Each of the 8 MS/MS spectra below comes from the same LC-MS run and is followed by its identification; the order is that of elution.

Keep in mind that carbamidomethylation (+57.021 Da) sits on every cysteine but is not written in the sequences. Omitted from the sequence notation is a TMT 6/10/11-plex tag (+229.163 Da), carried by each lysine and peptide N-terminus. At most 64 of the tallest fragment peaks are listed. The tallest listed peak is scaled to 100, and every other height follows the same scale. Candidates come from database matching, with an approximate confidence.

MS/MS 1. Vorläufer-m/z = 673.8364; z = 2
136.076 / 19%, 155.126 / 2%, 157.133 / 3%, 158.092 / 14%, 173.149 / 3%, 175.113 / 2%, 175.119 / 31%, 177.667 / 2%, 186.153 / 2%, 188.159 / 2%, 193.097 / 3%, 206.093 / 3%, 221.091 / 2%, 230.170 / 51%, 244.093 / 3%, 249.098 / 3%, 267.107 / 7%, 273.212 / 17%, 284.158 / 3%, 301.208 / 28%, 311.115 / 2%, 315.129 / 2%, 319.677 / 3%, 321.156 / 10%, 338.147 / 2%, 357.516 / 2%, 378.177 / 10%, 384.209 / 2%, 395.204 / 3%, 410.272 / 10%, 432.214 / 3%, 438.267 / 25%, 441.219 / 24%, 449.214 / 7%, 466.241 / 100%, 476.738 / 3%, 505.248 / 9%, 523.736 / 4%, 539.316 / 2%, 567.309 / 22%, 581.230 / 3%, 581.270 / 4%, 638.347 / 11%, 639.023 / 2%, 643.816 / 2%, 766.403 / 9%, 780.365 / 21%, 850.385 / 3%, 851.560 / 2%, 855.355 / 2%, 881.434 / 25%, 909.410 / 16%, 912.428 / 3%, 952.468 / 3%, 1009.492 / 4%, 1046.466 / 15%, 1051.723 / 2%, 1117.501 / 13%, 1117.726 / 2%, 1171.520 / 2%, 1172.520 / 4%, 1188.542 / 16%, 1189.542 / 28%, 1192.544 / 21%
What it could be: {"AHEAQDAGYR": "99%"}
Mass error: +0.4 ppm
Cleavages seen: 9 of 9
Measured neutral mass: 1345.658 Da
Fragment ions: {"175.119": "y1", "395.204": "y3", "466.241": "y4", "581.270": "y5", "780.365": "y7", "909.410": "y8", "1046.466": "y9", "523.736": "y9²⁺", "301.208": "b1", "438.267": "b2", "567.309": "b3", "638.347": "b4", "766.403": "b5", "881.434": "b6", "441.219": "b6²⁺", "952.468": "b7", "476.738": "b7²⁺", "1009.492": "b8", "505.248": "b8²⁺", "158.092": "y1-NH3", "321.156": "y2-NH3", "378.177": "y3-NH3", "449.214": "y4-NH3", "432.214": "b6-H2O²⁺", "273.212": "a1", "410.272": "a2", "539.316": "a3", "193.097": "int GY-CO", "221.091": "int GY", "244.093": "int QD", "249.098": "int HE-H2O", "267.107": "int HE", "315.129": "int AQD", "338.147": "int HEA", "136.076": "imm Y", "230.170": "tag ion"}

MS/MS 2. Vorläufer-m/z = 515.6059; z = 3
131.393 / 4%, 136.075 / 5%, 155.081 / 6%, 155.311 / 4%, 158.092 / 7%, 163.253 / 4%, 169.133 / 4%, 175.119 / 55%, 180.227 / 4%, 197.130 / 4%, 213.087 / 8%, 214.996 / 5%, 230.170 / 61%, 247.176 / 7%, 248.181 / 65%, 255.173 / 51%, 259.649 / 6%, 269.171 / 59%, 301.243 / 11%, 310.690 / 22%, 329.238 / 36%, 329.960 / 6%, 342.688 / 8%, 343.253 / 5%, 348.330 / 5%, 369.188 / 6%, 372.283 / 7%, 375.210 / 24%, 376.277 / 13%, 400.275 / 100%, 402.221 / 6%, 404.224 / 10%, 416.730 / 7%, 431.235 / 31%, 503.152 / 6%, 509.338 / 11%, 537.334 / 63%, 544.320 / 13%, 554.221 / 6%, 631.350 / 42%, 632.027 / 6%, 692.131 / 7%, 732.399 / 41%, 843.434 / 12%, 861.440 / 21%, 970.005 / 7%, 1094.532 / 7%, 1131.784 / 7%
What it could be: {"VAHM(+15.99)ETSLGQAR": "99%"}
Mass error: -1.4 ppm
Cleavages seen: 9 of 11
Measured neutral mass: 1543.796 Da
Fragment ions: {"175.119": "y1", "431.235": "y4", "544.320": "y5", "631.350": "y6", "732.399": "y7", "861.440": "y8", "329.238": "b1", "400.275": "b2", "537.334": "b3", "269.171": "b3²⁺", "342.688": "b4²⁺", "158.092": "y1-NH3", "843.434": "y8-H2O", "301.243": "a1", "372.283": "a2", "509.338": "a3", "230.170": "tag ion"}

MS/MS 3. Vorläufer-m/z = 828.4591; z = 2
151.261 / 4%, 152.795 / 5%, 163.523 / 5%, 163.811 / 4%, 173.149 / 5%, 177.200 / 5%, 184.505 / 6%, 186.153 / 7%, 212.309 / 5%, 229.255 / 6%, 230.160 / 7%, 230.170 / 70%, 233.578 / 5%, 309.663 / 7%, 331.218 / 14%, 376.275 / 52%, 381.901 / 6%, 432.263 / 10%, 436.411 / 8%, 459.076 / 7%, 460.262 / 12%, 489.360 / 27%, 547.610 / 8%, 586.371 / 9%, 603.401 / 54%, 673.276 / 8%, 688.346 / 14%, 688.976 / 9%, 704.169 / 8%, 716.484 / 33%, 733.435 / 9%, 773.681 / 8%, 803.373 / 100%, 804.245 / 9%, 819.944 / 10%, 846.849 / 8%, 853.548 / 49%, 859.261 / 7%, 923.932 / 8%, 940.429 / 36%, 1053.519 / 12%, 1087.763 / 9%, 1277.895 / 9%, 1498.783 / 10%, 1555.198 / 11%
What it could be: {"TENNDHINLK": "99%"}
Mass error: -0.5 ppm
Cleavages seen: 8 of 9
Measured neutral mass: 1654.904 Da
Fragment ions: {"376.275": "y1", "489.360": "y2", "603.401": "y3", "716.484": "y4", "853.548": "y5", "331.218": "b1", "460.262": "b2", "688.346": "b4", "803.373": "b5", "940.429": "b6", "1053.519": "b7", "586.371": "y3-NH3", "432.263": "a2", "819.944": "precursor-NH3²⁺", "230.170": "tag ion"}

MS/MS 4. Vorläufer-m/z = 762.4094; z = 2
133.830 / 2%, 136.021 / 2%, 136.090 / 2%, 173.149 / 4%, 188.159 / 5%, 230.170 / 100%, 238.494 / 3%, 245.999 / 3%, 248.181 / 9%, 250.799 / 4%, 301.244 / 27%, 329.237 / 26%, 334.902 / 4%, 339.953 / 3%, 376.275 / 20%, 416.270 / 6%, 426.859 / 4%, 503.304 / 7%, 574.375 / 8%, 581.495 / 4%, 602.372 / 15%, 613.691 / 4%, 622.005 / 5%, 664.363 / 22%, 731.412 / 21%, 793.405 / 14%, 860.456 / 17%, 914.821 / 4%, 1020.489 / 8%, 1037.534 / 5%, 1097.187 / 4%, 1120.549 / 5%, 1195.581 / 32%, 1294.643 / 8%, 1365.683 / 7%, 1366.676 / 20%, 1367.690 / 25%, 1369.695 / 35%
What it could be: {"VSSVEECQK": "99%"}
Mass error: -1.6 ppm
Cleavages seen: 8 of 8
Measured neutral mass: 1522.804 Da
Fragment ions: {"376.275": "y1", "664.363": "y3", "793.405": "y4", "1195.581": "y8", "329.237": "b1", "416.270": "b2", "503.304": "b3", "602.372": "b4", "731.412": "b5", "860.456": "b6", "1020.489": "b7", "301.244": "a1", "574.375": "a4", "230.170": "tag ion"}

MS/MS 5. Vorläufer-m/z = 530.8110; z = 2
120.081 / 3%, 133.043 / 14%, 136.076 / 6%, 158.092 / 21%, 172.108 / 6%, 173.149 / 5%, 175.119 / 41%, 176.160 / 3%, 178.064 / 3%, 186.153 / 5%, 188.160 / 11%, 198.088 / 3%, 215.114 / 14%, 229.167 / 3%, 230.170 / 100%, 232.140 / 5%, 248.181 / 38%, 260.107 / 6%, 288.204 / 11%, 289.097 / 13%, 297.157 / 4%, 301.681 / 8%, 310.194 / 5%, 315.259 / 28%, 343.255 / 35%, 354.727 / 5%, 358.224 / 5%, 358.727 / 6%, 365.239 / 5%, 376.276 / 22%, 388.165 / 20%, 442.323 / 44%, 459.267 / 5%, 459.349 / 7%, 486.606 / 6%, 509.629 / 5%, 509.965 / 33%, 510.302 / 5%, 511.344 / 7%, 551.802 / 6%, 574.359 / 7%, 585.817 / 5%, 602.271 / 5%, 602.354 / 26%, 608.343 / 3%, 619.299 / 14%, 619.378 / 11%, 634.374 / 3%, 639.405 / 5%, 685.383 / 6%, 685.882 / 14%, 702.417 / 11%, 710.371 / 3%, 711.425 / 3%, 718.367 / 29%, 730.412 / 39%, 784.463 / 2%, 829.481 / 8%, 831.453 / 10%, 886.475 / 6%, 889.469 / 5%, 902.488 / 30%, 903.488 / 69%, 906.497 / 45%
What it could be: {"IVCQVGR": "99%"}
Mass error: +1.2 ppm
Cleavages seen: 6 of 6
Measured neutral mass: 1059.607 Da
Fragment ions: {"175.119": "y1", "232.140": "y2", "459.267": "y4", "619.299": "y5", "718.367": "y6", "343.255": "b1", "442.323": "b2", "602.354": "b3", "730.412": "b4", "829.481": "b5", "158.092": "y1-NH3", "215.114": "y2-NH3", "602.271": "y5-NH3", "315.259": "a1", "574.359": "a3", "702.417": "a4", "388.165": "int VCQ", "133.043": "imm C(cam)", "230.170": "tag ion"}

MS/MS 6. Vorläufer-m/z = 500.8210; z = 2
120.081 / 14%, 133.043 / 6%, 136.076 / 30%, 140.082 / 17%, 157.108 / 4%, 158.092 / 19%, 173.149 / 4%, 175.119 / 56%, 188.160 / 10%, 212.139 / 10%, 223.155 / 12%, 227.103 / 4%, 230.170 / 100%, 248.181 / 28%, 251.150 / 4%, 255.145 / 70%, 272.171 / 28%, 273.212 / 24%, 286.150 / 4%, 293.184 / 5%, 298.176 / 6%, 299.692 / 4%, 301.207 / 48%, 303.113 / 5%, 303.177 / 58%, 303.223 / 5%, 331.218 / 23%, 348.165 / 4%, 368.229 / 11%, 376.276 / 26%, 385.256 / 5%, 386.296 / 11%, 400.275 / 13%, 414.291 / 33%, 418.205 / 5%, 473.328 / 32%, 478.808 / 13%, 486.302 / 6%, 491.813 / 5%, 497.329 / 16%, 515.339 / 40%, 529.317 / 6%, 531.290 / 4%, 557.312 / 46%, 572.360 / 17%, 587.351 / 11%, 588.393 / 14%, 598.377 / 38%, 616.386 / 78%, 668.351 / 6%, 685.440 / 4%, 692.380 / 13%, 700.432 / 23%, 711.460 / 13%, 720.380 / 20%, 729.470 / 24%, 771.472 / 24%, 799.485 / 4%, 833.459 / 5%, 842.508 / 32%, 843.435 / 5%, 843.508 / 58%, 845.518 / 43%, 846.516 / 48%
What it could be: {"AITTLPR": "99%"}
Mass error: -0.5 ppm
Cleavages seen: 6 of 6
Measured neutral mass: 999.627 Da
Fragment ions: {"175.119": "y1", "272.171": "y2", "385.256": "y3", "486.302": "y4", "587.351": "y5", "700.432": "y6", "301.207": "b1", "414.291": "b2", "515.339": "b3", "616.386": "b4", "729.470": "b5", "157.108": "y1-H2O", "158.092": "y1-NH3", "255.145": "y2-NH3", "368.229": "y3-NH3", "497.329": "b3-H2O", "598.377": "b4-H2O", "711.460": "b5-H2O", "273.212": "a1", "386.296": "a2", "588.393": "a4", "491.813": "precursor-H2O²⁺", "230.170": "tag ion"}

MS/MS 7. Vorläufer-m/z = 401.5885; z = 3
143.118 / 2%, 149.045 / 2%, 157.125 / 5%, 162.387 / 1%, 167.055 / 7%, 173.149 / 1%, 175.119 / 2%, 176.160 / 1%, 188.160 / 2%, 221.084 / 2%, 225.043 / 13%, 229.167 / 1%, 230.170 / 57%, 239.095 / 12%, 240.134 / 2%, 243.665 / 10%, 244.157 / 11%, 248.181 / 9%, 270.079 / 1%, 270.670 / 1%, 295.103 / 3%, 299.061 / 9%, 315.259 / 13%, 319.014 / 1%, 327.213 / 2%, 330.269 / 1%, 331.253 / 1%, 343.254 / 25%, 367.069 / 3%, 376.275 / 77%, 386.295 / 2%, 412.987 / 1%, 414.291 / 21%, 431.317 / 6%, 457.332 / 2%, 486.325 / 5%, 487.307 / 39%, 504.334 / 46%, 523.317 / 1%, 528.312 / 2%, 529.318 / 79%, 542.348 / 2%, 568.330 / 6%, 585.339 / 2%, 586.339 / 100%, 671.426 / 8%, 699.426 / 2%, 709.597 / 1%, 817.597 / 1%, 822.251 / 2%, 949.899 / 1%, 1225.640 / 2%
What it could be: {"LADGLQK": "99%"}
Mass error: +0.0 ppm
Cleavages seen: 6 of 6
Measured neutral mass: 1201.744 Da
Fragment ions: {"376.275": "y1", "504.334": "y2", "343.254": "b1", "414.291": "b2", "529.318": "b3", "586.339": "b4", "699.426": "b5", "486.325": "y2-H2O", "487.307": "y2-NH3", "244.157": "y2-NH3²⁺", "568.330": "b4-H2O", "315.259": "a1", "386.295": "a2", "671.426": "a5", "230.170": "tag ion"}

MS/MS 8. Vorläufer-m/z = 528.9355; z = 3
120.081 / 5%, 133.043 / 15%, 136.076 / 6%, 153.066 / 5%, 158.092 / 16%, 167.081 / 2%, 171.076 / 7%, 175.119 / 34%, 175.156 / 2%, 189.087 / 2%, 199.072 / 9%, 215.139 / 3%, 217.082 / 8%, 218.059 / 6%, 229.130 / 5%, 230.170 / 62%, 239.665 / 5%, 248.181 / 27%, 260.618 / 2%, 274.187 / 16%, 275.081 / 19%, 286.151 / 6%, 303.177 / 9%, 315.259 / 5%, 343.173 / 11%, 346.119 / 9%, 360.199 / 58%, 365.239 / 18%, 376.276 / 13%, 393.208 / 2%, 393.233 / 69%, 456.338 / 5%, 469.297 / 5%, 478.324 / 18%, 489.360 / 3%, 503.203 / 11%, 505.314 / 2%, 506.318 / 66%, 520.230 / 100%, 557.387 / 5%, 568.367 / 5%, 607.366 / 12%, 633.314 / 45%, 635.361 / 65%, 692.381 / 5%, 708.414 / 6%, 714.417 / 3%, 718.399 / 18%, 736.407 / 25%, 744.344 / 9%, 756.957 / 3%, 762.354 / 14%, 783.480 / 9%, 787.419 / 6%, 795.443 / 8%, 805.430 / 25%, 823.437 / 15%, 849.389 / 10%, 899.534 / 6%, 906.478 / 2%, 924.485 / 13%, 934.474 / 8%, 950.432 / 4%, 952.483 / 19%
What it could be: {"YIETSELCGGAR": "99%"}
Mass error: +1.9 ppm
Cleavages seen: 10 of 11
Measured neutral mass: 1583.785 Da
Fragment ions: {"175.119": "y1", "303.177": "y3", "360.199": "y4", "520.230": "y5", "260.618": "y5²⁺", "633.314": "y6", "762.354": "y7", "849.389": "y8", "950.432": "y9", "393.233": "b1", "506.318": "b2", "635.361": "b3", "736.407": "b4", "823.437": "b5", "952.483": "b6", "158.092": "y1-NH3", "229.130": "y2-NH3", "286.151": "y3-NH3", "343.173": "y4-NH3", "503.203": "y5-NH3", "744.344": "y7-H2O", "718.399": "b4-H2O", "805.430": "b5-H2O", "934.474": "b6-H2O", "365.239": "a1", "478.324": "a2", "607.366": "a3", "708.414": "a4", "795.443": "a5", "924.485": "a6", "171.076": "int TS-H2O", "189.087": "int TS", "199.072": "int SE-H2O", "217.082": "int SE", "218.059": "int CG", "275.081": "int CGG", "346.119": "int CGGA", "133.043": "imm C(cam)", "136.076": "imm Y", "230.170": "tag ion"}

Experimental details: Derived from Homo sapiens. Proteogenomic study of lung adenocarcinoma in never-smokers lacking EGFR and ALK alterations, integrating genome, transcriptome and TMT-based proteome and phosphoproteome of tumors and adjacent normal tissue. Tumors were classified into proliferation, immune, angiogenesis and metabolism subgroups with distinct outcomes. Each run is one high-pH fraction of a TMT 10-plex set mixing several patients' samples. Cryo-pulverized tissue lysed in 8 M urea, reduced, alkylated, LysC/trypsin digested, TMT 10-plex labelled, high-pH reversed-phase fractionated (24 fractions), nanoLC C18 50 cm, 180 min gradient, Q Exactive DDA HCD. Sample conditions: material: lung tissue; clinical group: never-smoker lung adenocarcinoma without EGFR or ALK alteration; extract: tryptic peptides, high-pH reversed-phase fraction, global proteome; fraction: 6. The peptides come from proteins digested with trypsin. The fragmentation method was HCD, and the measurements were made on Q Exactive.